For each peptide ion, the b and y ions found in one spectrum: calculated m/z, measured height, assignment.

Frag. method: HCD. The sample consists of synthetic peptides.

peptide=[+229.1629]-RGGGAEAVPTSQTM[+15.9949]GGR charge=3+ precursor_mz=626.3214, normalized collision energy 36
175.119 [2] = y1
289.162 [3] = y3
314.690 [2] = b5(2+)
379.211 [57] = b6(2+)
386.271 [2] = b1
414.730 [100] = b7(2+)
436.197 [3] = y4
464.264 [67] = b8(2+)
475.722 [30] = y9(2+)
512.790 [4] = b9(2+)
525.256 [1] = y10(2+)
537.245 [6] = y5
563.314 [4] = b10(2+)
606.830 [2] = b11(2+)
628.373 [5] = b5
665.304 [4] = y6
670.860 [2] = b12(2+)
721.383 [1] = b13(2+)
752.336 [19] = y7
757.415 [23] = b6
828.453 [63] = b7
853.383 [18] = y8
927.521 [40] = b8
950.436 [59] = y9
1049.504 [1] = y10
1120.542 [1] = y11

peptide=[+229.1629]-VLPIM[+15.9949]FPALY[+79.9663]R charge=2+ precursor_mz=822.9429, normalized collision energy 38
175.119 [24] = y1
329.239 [100] = b1
418.149 [4] = y2
442.323 [77] = b2
531.233 [2] = y3
539.375 [4] = b3
602.270 [4] = y4
652.460 [14] = b4
699.323 [22] = y5
799.495 [6] = b5
846.391 [7] = y6
946.563 [3] = b6
993.426 [2] = y7
1203.563 [6] = y9
1316.647 [2] = y10

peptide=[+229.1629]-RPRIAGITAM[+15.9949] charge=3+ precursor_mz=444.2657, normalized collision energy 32
166.053 [95] = y1
237.090 [25] = y2
320.216 [5] = b3(2+)
338.138 [2] = y3
386.271 [5] = b1
412.277 [3] = b5(2+)
440.788 [33] = b6(2+)
483.324 [83] = b2
497.330 [47] = b7(2+)
547.853 [100] = b8(2+)
583.372 [83] = b9(2+)
880.568 [2] = b6